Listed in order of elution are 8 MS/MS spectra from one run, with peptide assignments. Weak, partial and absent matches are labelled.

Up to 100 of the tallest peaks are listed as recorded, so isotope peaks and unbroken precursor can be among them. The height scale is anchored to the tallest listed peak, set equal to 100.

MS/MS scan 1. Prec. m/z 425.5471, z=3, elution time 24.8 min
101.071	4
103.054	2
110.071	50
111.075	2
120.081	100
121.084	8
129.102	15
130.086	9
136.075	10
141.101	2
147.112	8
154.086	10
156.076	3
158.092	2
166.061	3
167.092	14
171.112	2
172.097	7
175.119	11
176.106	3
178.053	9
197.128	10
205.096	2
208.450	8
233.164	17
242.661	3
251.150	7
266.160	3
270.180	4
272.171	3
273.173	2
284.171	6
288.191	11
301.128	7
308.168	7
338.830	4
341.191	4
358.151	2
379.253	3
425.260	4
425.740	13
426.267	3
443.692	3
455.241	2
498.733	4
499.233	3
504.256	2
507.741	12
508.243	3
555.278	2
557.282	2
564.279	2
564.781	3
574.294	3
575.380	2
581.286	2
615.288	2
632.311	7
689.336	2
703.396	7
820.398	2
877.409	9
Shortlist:
#1 FLHSTGQYH[Carbamidomethyl]K, probability 0.40
#2 FLH[Carbamidomethyl]STGQYHK, probability 0.15
The doubt is over which residue is modified.
Interpreted peaks under the best match:
  101.071 immonium Q
  110.071 immonium H
  111.075 immonium H isotope
  120.081 immonium F
  121.084 immonium F isotope
  129.102 y(1)-H2O
  130.086 y(1)-NH3
  136.075 immonium Y
  147.112 y(1)
  233.164 a(2)
  251.150 int LH
  338.830 y(8) 3+
  341.191 y(2)
  358.151 int YH[Carbamidomethyl]
  498.733 y(8)-H2O 2+
  499.233 y(8)-H2O 2+ isotope
  504.256 y(3)
  507.741 y(8) 2+
  508.243 y(8) 2+ isotope
  555.278 y(9)-H2O 2+
  564.279 y(9) 2+
  564.781 y(9) 2+ isotope
  615.288 y(4)-NH3
  632.311 y(4)
  689.336 y(5)
  877.409 y(7)

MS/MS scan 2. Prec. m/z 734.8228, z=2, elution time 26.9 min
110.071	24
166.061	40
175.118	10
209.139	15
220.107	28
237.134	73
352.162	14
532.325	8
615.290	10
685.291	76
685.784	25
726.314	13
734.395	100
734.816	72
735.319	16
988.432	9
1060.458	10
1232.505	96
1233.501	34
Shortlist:
#1 VHDENNE[Carbamidomethyl]AGVGDR, probability 0.15
#2 VHDENNEAGVGD[Carbamidomethyl]R, probability 0.15
The doubt is over which residue is modified.
Interpreted peaks under the best match:
  110.071 immonium H
  175.118 y(1)
  209.139 a(2)
  237.134 b(2)
  352.162 b(3)
  685.291 y(12) 2+
  726.314 prec-NH3 2+
  988.432 y(9)
  1232.505 y(11)
  1233.501 y(11) isotope

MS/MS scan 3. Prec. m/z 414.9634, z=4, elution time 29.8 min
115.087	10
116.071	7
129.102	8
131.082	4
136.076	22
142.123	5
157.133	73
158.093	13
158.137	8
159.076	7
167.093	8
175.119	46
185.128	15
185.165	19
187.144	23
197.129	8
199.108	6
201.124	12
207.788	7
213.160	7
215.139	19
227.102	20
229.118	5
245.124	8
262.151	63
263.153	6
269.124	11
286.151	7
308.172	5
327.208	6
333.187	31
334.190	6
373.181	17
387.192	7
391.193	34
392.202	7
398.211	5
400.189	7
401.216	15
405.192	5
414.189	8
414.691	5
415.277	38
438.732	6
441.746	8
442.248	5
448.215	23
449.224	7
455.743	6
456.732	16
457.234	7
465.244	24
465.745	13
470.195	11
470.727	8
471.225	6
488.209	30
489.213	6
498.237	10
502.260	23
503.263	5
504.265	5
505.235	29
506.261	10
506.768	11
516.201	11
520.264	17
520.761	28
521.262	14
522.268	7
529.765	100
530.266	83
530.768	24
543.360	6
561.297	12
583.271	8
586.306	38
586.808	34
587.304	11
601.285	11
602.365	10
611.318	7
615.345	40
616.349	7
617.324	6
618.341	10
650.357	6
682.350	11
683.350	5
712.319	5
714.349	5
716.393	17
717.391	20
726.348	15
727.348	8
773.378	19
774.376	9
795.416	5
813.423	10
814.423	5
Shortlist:
#1 [Carbamidomethyl]-VLHDKYPELNESR, probability 0.30
#2 VLH[Carbamidomethyl]DKYPELNESR, probability 0.20
#3 VLHD[Carbamidomethyl]KYPELNESR, probability 0.15
#4 VLHDK[Carbamidomethyl]YPELNESR, probability 0.10
The doubt is over which residue is modified.
Interpreted peaks under the best match:
  129.102 a(1)
  136.076 immonium Y
  158.093 y(1)-NH3
  175.119 y(1)
  245.124 y(2)-NH3
  262.151 y(2)
  263.153 y(2) isotope
  373.181 y(3)-H2O
  391.193 y(3)
  398.211 b(6)-H2O 2+
  455.743 b(7) 2+
  488.209 y(4)-NH3
  489.213 y(4)-NH3 isotope
  505.235 y(4)
  520.264 b(8) 2+
  583.271 int PELNE
  650.357 b(5)
  795.416 b(6)-H2O
  813.423 b(6)
  814.423 b(6) isotope

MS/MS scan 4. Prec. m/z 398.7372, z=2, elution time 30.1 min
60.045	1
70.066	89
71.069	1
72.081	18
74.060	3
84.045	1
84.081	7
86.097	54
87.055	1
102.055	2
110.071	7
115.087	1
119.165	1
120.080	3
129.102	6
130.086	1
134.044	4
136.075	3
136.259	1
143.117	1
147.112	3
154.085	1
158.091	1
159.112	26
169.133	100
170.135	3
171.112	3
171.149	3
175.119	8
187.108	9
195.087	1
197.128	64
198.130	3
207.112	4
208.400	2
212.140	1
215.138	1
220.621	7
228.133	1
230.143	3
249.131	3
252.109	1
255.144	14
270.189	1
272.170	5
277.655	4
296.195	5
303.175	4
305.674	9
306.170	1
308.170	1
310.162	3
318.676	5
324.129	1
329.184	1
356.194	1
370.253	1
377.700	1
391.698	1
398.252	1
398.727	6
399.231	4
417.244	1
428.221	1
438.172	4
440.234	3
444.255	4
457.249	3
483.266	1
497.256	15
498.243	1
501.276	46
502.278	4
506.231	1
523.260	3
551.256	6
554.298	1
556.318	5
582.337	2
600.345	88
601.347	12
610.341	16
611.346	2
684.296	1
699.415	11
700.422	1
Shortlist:
#1 PVVGATPR, probability 0.99
Precursor error: -0.6 ppm | Intensity explained: 64% | Backbone bonds with an ion: 6 of 7
Interpreted peaks:
  70.066 immonium P
  71.069 immonium P isotope
  72.081 immonium V
  74.060 immonium T
  158.091 y(1)-NH3
  169.133 a(2)
  170.135 a(2) isotope
  175.119 y(1)
  197.128 b(2)
  198.130 b(2) isotope
  228.133 int VGA
  255.144 y(2)-NH3
  272.170 y(2)
  296.195 b(3)
  356.194 y(3)-NH3
  444.255 y(4)
  483.266 y(5)-H2O
  501.276 y(5)
  502.278 y(5) isotope
  582.337 y(6)-H2O
  600.345 y(6)
  601.347 y(6) isotope
  699.415 y(7)
  700.422 y(7) isotope

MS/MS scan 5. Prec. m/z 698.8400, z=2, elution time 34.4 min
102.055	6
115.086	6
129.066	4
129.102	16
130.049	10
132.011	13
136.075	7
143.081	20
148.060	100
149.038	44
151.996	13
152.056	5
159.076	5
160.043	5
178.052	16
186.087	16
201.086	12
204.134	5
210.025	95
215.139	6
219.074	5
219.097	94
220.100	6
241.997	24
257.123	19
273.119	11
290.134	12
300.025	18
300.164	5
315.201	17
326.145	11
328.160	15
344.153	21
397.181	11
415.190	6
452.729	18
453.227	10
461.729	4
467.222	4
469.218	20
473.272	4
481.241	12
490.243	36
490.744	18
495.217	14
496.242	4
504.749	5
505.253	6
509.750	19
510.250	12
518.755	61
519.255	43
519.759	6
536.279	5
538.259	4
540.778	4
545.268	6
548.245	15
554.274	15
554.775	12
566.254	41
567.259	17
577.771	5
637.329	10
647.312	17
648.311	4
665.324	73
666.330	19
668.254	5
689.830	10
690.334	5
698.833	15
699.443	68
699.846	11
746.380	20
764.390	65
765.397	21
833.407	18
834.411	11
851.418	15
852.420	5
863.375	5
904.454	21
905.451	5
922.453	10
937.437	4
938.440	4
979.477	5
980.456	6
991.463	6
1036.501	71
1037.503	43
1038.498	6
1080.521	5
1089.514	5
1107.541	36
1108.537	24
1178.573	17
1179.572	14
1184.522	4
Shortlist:
#1 EVEHAVVSAGGAAAE, probability 0.99
Precursor error: +1.7 ppm | Intensity explained: 70% | Backbone bonds with an ion: 11 of 14
Interpreted peaks:
  102.055 a(1)
  115.086 int AA-CO
  129.066 int AG
  130.049 y(1)-H2O
  143.081 int AA
  148.060 y(1)
  159.076 int SA
  186.087 int AGG
  201.086 y(2)-H2O
  219.097 y(2)
  220.100 y(2) isotope
  257.123 int AGGA
  273.119 int SAGG
  290.134 y(3)
  452.729 b(9)-H2O 2+
  453.227 b(9)-H2O 2+ isotope
  461.729 b(9) 2+
  467.222 a(4)
  481.241 b(10)-H2O 2+
  490.243 b(10) 2+
  490.744 b(10) 2+ isotope
  495.217 b(4)
  509.750 b(11)-H2O 2+
  510.250 b(11)-H2O 2+ isotope
  518.755 b(11) 2+
  519.255 b(11) 2+ isotope
  519.759 b(11) 2+ 2nd isotope
  538.259 a(5)
  545.268 b(12)-H2O 2+
  548.245 b(5)-H2O
  554.274 b(12) 2+
  554.775 b(12) 2+ isotope
  566.254 b(5)
  567.259 b(5) isotope
  637.329 a(6)
  647.312 b(6)-H2O
  648.311 b(6)-H2O isotope
  665.324 b(6)
  666.330 b(6) isotope
  689.830 prec-H2O 2+
  690.334 prec-H2O 2+ isotope
  698.833 prec 2+
  746.380 b(7)-H2O
  764.390 b(7)
  765.397 b(7) isotope
  833.407 b(8)-H2O
  834.411 b(8)-H2O isotope
  851.418 b(8)
  852.420 b(8) isotope
  904.454 b(9)-H2O
  905.451 b(9)-H2O isotope
  922.453 b(9)
  979.477 b(10)
  1036.501 b(11)
  1037.503 b(11) isotope
  1038.498 b(11) 2nd isotope
  1089.514 b(12)-H2O
  1107.541 b(12)
  1108.537 b(12) isotope
  1178.573 b(13)
  1179.572 b(13) isotope

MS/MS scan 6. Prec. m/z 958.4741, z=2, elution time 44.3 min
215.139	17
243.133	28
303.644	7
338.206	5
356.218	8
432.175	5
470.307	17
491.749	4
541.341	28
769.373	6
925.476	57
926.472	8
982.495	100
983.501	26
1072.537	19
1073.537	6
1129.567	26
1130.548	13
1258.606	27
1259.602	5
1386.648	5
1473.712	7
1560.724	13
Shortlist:
#1 ELLSSQEFPGD[Carbamidomethyl]DAPVVR, probability 0.35
#2 ELLSSQEFPGDD[Carbamidomethyl]APVVR, probability 0.35
The doubt is over which residue is modified.
Interpreted peaks under the best match:
  215.139 a(2)
  243.133 b(2)
  338.206 b(3)-H2O
  356.218 b(3)
  432.175 int SSQE
  470.307 y(4)
  491.749 y(9) 2+
  541.341 y(5)
  769.373 b(7)-H2O
  982.495 y(9)
  983.501 y(9) isotope
  1129.567 y(10)
  1258.606 y(11)
  1259.602 y(11) isotope
  1386.648 y(12)
  1473.712 y(13)
  1560.724 y(14)

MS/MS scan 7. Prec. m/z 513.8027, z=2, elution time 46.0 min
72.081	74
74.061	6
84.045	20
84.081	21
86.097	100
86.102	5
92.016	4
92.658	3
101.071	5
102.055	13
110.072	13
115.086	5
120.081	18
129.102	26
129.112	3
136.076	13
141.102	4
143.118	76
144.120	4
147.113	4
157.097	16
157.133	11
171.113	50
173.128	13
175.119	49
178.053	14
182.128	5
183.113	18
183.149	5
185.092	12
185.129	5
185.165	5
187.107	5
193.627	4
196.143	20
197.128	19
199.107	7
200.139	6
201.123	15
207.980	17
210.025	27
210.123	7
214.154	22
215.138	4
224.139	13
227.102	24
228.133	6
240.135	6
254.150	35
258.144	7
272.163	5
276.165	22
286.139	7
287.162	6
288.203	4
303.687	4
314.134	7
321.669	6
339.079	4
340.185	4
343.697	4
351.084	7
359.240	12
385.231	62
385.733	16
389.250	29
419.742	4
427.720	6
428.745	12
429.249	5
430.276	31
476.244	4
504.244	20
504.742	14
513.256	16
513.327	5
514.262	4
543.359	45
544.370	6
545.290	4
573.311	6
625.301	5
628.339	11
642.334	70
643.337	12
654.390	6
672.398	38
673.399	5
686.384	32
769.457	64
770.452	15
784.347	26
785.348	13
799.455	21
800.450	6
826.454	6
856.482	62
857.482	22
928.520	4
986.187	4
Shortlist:
#1 AVSPELAALR, probability 0.99
Precursor error: +3.8 ppm | Intensity explained: 53% | Backbone bonds with an ion: 8 of 9
Interpreted peaks:
  72.081 immonium V
  84.045 immonium E-H2O
  86.097 immonium L/I
  102.055 immonium E
  129.112 immonium R
  143.118 a(2)
  144.120 a(2) isotope
  157.097 int SP-CO
  157.133 int LA-CO
  171.113 b(2)
  175.119 y(1)
  185.092 int SP
  185.129 int LA
  187.107 int VS
  199.107 int PE-CO
  227.102 int PE
  240.135 b(3)-H2O
  258.144 b(3)
  288.203 y(2)
  314.134 int SPE
  340.185 int PEL
  359.240 y(3)
  385.231 y(7) 2+
  385.733 y(7) 2+ isotope
  419.742 y(8)-H2O 2+
  428.745 y(8) 2+
  429.249 y(8) 2+ isotope
  430.276 y(4)
  543.359 y(5)
  654.390 y(6)-H2O
  672.398 y(6)
  673.399 y(6) isotope
  769.457 y(7)
  856.482 y(8)
  857.482 y(8) isotope

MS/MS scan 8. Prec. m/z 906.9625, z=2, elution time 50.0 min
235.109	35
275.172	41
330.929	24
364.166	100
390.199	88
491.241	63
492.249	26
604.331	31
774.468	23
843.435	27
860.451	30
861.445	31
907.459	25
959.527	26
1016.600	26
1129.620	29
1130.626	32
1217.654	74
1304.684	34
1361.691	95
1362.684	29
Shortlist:
#1 FSFAGSSGLVQQLTN[Deamidated]GAK, probability 0.90
Precursor error: +2.8 ppm | Intensity explained: 63% | Backbone bonds with an ion: 8 of 17
Interpreted peaks:
  235.109 b(2)
  275.172 y(3)
  364.166 b(3)-H2O
  390.199 y(4)
  491.241 y(5)
  492.249 y(5) isotope
  604.331 y(6)
  843.435 y(8)-NH3
  860.451 y(8)
  959.527 y(9)
  1129.620 y(11)
  1130.626 y(11) isotope
  1304.684 b(13)-H2O

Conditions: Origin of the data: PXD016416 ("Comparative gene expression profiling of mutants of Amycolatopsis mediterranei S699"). The sample under study is from Amycolatopsis mediterranei S699. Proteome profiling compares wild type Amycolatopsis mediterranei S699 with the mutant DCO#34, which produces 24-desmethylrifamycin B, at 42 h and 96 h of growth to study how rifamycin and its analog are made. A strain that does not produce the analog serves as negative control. Sample conditions: material: cells. The digest was prepared with trypsin. Acquisition was done on Q Exactive.